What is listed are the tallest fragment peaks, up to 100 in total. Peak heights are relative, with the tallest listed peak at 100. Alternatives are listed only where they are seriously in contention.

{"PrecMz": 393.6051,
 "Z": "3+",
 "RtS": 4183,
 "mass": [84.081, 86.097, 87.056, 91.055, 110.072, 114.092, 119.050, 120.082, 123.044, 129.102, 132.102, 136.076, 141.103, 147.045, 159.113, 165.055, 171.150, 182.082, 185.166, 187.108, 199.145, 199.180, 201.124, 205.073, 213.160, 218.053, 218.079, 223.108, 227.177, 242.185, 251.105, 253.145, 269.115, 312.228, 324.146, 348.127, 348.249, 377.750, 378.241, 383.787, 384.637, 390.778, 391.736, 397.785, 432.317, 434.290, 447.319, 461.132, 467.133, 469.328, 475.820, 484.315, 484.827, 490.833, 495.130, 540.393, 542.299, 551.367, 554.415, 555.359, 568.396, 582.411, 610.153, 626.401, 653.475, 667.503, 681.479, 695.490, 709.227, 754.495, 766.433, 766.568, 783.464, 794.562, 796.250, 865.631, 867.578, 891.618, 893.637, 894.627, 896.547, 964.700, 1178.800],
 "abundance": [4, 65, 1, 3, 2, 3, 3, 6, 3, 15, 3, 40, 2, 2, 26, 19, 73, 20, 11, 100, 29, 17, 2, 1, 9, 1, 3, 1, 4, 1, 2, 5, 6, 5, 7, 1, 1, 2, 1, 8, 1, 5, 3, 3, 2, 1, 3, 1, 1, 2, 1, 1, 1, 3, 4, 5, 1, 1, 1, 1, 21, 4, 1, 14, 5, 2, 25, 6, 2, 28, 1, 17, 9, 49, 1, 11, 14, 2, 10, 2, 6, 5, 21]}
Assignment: VVLLKARLVPA - confident
Calculated mass: 1177.7911 Da
Explained intensity: 54%
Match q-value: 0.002
Protein match: Protein FAM171B (FAM171B, Q6P995)
Taxon: Homo sapiens
Interpreted peaks: 187.108 -> y2, 555.359 -> y5, 626.401 -> y6, 754.495 -> y7, 377.750 -> y7++, 867.578 -> y8, 434.290 -> y8++, 490.833 -> y9++, 199.145 -> b2, 312.228 -> b3, 390.778 -> b7++, 893.637 -> b8, 447.319 -> b8++, 171.150 -> a2, 865.631 -> a8, 1178.800 -> parent, 185.166 -> internal VL-CO, 199.180 -> internal LL-CO, 213.160 -> internal VL, 227.177 -> internal LL, 242.185 -> internal LK, 469.328 -> internal LKAR, 84.081 -> immonium K-NH3, 86.097 -> immonium L/I

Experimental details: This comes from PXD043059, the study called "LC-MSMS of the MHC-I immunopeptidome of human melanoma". The sample was prepared from Homo sapiens. The sample: extract: MHC class I immunoprecipitated peptides. No digest: the peptides were measured without adding a protease. Which instrument? orbitrap.